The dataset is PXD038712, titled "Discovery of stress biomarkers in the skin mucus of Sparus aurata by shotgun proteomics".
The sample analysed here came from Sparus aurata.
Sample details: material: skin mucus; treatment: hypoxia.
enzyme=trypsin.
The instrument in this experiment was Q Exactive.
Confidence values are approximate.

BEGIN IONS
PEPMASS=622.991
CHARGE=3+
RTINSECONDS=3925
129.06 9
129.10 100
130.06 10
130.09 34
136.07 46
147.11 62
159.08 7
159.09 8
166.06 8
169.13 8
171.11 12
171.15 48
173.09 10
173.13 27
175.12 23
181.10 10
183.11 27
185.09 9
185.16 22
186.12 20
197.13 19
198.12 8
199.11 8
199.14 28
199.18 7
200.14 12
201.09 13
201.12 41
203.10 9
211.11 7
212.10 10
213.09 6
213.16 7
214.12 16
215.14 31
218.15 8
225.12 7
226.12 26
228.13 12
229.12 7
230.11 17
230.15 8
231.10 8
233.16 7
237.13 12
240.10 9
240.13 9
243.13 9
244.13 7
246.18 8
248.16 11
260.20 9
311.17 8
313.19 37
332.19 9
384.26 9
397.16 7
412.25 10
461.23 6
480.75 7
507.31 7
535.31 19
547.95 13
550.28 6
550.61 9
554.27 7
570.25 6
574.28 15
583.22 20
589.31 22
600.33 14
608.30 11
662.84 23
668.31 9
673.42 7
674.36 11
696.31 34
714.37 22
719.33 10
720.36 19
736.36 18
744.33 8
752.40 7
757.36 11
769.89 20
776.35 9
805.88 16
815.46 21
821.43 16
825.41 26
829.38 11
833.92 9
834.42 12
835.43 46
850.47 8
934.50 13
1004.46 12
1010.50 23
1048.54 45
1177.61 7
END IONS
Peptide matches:
* VTQVDFPPRETVSYTK - probable, 90%
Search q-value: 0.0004
Taxon: Sparus aurata
Annotation:
129.10: y1-H2O
147.11: y1
136.07: Y immonium
201.12: b2
130.09: y1-NH3
173.13: a2
183.11: b2-H2O
825.41: y14-NH3++
662.84: y11++
589.31: y10++
769.89: y13++
720.36: y12++
834.42: y14++ isotope
248.16: y2
833.92: y14++
311.17: b3-H2O
230.15: y2-H2O
1177.61: y10